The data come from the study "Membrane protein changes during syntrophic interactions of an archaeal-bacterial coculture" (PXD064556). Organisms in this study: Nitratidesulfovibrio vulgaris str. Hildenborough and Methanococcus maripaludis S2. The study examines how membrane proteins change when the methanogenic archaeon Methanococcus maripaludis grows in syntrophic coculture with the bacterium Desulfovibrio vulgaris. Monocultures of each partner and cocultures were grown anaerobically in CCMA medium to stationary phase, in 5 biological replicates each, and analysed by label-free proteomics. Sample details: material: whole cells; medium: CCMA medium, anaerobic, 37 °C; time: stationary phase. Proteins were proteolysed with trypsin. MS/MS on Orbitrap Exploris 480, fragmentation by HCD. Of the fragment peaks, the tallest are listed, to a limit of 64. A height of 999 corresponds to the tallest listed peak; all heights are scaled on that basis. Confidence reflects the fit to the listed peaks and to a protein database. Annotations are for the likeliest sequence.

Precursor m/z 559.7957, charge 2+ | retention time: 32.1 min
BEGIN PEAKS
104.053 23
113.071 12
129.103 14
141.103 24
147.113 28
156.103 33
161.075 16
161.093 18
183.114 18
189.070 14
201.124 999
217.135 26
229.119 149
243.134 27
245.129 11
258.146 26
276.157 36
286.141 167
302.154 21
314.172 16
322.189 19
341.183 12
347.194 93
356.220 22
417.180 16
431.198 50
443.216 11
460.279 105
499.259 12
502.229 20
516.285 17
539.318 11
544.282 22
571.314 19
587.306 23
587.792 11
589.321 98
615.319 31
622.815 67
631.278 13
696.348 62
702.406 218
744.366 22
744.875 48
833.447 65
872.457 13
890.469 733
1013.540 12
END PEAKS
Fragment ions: 147.113: y1 +K | 276.157: y2 +E | 347.194: y3 +A | 460.279: y4 +L | 589.321: y5 +E | 702.406: y6 +L | 833.447: y7 +M | 890.469: y8 +G | 229.119: b2 +DI | 286.141: b3 +G | 417.180: b4 +M | 129.103: y1-H2O | 571.314: y5-H2O | 872.457: y8-H2O | 201.124: a2 | 258.146: a3 | 161.075: internal-GM-CO | 189.070: internal-GM | 243.134: internal-LE | 302.154: internal-IGM | 314.172: internal-ELA | 356.220: internal-LEL | 431.198: internal-GMLE | 443.216: internal-ELAE | 104.053: M immonium
Putative IDs: {"DIGMLELAEK": "confident, 99%"}
Theoretical neutral mass: 1117.5689 Da | Precursor error: +7.1 ppm | Matched intensity: 85% | Backbone bonds with an ion: 8 of 9 | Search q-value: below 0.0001 | Protein: Tetrahydromethanopterin S-methyltransferase subunit H (mtrH, Q6LWY7) | Position in protein: 177-186 | Order not shown by the fragments: D1-I2